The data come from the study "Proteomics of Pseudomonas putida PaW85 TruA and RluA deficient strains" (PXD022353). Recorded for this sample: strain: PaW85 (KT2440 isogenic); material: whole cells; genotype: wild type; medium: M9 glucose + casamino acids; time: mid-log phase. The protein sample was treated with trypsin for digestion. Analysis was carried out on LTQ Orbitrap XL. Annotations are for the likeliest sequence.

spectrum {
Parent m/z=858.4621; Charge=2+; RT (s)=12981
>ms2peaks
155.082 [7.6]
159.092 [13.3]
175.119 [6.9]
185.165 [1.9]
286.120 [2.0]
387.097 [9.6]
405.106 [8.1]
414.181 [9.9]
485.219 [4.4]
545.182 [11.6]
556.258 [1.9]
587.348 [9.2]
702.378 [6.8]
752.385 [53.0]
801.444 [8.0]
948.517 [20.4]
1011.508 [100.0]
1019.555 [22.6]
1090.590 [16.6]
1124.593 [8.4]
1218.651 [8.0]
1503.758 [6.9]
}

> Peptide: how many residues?
Length: 16 residues.

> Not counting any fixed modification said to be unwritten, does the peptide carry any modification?
No, there is none to report.

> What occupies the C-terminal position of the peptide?
R (arginine).

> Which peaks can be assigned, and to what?
175.119 y1 +R; 587.348 y5; 702.378 y6 +D; 801.444 y7 +V; 948.517 y8 +F; 1019.555 y9 +A; 1090.590 y10 +A; 1218.651 y11 +Q; 1503.758 y14 +PGM; 752.385 y14²⁺; 185.165 a2; 155.082 int. PG; 286.120 int. PGM; 414.181 int. PGMQ; 485.219 int. PGMQA; 556.258 int. PGMQAA

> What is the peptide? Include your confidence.
VLPGMQAAFVDIGLER (confident)

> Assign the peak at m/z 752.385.
The peak at m/z 752.385 is the ion y14²⁺, which here means the last 14 residues (PGMQAAFVDIGLER), charge 2+.

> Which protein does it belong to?
Endoribonuclease G (RNAse G) (rng, Q88PB3), residues 49 to 64.